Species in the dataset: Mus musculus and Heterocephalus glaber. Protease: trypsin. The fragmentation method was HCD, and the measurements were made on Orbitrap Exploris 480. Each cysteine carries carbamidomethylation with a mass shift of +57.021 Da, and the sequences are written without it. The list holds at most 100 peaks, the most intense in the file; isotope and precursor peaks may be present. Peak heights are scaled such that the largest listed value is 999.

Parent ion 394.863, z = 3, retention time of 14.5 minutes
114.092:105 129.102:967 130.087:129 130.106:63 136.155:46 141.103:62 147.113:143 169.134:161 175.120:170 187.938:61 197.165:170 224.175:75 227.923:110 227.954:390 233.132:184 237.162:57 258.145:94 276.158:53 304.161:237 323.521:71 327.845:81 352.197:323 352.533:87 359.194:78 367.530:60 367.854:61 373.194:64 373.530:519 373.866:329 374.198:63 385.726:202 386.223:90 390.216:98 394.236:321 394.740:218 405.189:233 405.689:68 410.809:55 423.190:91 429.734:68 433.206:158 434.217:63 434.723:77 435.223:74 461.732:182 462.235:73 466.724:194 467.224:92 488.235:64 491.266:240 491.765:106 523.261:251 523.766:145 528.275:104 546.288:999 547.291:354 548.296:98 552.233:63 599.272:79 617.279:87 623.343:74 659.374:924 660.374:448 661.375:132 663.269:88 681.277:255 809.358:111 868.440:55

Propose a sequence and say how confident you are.
M[Oxidation]ILKEEM[Oxidation]EK
ID confidence: 99%

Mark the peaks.
129.102	y1-H2O
130.087	y1-NH3
130.106	y1-H2O M+1
147.113	y1
233.132	a2
258.145	y2-H2O
276.158	y2
359.194	y3-CH4SO
373.530	precursor-CH4SO 3+
373.866	precursor-CH4SO 3+ M+1
374.198	precursor-CH4SO 3+ M+2
405.189	y6 2+
405.689	y6 2+ M+1
423.190	y3
429.734	y7-CH4SO 2+
461.732	y7 2+
462.235	y7 2+ M+1
488.235	y4-CH4SO
552.233	y4
617.279	y5-CH4SO
663.269	y5-H2O
681.277	y5

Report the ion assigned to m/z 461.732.
Identity of m/z 461.732: y7 2+ - the last 7 residues (LKEEMEK), charge 2+.